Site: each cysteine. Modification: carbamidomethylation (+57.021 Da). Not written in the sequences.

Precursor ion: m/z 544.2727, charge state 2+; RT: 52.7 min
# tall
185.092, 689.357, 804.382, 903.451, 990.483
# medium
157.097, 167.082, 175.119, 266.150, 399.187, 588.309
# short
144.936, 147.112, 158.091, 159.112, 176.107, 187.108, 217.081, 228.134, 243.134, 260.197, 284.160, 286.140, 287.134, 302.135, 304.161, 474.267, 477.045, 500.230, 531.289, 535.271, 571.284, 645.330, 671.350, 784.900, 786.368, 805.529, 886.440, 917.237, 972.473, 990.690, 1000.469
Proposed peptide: PSVDTGGGLER
Confidence: confident
Error: +0.3 ppm
Explained intensity: 96%
Bonds covered: 9 of 10
From protein: Alanine--tRNA ligase (alaS, P61698)
Position in protein: 223-233
Species: Bdellovibrio bacteriovorus
Residues whose order the peaks leave open: G8-L9
Explained peaks: 175.119 is y1, 304.161 is y2, 474.267 is y4, 531.289 is y5, 266.150 is y5^2, 588.309 is y6, 689.357 is y7, 804.382 is y8, 903.451 is y9, 990.483 is y10, 185.092 is b2, 284.160 is b3, 399.187 is b4, 500.230 is b5, 158.091 is y1-17, 287.134 is y2-17, 571.284 is y6-17, 671.350 is y7-18, 786.368 is y8-18, 972.473 is y10-18, 167.082 is b2-18, 157.097 is a2, 535.271 is p-18^2, 159.112 is internal SV-28, 187.108 is internal SV, 217.081 is internal DT, 228.134 is internal GGL, 243.134 is internal LE, 302.135 is internal SVD

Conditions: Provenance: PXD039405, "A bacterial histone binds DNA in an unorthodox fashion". The sample: organism: Bdellovibrio bacteriovorus; material: cells; extract: whole cell extract; method: Q Exactive, HCD, 120 min gradient. Protein digestion was performed with trypsin. The spectra were recorded with HCD fragmentation.